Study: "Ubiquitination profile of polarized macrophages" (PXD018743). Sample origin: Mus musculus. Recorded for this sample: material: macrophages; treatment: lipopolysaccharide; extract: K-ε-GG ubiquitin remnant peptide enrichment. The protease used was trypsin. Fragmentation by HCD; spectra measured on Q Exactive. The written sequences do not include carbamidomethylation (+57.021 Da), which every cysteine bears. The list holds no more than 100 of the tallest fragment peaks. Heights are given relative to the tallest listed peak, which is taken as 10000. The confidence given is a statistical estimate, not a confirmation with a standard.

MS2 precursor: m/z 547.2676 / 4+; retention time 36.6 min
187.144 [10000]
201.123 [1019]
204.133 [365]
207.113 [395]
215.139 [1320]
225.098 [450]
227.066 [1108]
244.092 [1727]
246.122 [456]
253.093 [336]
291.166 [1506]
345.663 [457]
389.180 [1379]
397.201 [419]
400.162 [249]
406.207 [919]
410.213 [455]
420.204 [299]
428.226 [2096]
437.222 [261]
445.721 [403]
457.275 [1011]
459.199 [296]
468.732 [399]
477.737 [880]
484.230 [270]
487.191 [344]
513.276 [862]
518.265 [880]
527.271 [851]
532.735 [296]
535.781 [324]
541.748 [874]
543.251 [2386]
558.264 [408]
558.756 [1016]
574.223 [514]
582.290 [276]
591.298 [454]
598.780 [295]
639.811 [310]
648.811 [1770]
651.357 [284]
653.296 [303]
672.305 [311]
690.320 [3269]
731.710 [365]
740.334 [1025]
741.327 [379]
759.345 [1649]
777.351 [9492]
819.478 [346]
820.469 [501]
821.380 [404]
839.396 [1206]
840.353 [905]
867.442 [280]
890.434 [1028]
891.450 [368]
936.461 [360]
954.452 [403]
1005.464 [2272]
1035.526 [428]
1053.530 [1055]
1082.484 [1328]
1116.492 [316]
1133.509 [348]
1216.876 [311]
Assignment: TLK[GG]GHTDSVQDISFDHSGK [99%]
PTMs: a diglycine remnant of ubiquitin on K3
Formula: C92H144N28O34
Calculated mass: 2185.0400 Da
Error: +0.6 ppm
Explained intensity: 77%
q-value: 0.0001
Protein match: Platelet-activating factor acetylhydrolase IB subunit beta (Pafah1b1, P63005)
Residues: 145-163
Taxon: Mus musculus
Precursor neutral mass: 2185.041 Da
Order not shown by the fragments: T1-L2, G4-H5, T6-S8, G18-K19
Fragment ions:
- a2, 187.14
- internal IS, 201.12
- y2, 204.13
- b2, 215.14
- internal HS, 225.10
- internal QD, 244.09
- internal DH, 253.09
- y3, 291.17
- y6 2+, 345.66
- y7 2+, 389.18
- internal FDH, 400.16
- y4-H2O, 410.21
- y4, 428.23
- internal K[GG]GH, 437.22
- y8 2+, 445.72
- b3, 457.28
- b8-H2O 2+, 468.73
- b8 2+, 477.74
- internal SFDH, 487.19
- b9-H2O 2+, 518.27
- b9 2+, 527.27
- y5, 543.25
- y10-NH3 2+, 558.76
- b10-H2O 2+, 582.29
- b10 2+, 591.30
- b11-H2O 2+, 639.81
- b11 2+, 648.81
- b5, 651.36
- y6-H2O, 672.31
- y6, 690.32
- y7-H2O, 759.35
- y7, 777.35
- y8, 890.43
- b8-H2O, 936.46
- y9, 1005.46
- b9-H2O, 1035.53
- b9, 1053.53
- y10-NH3, 1116.49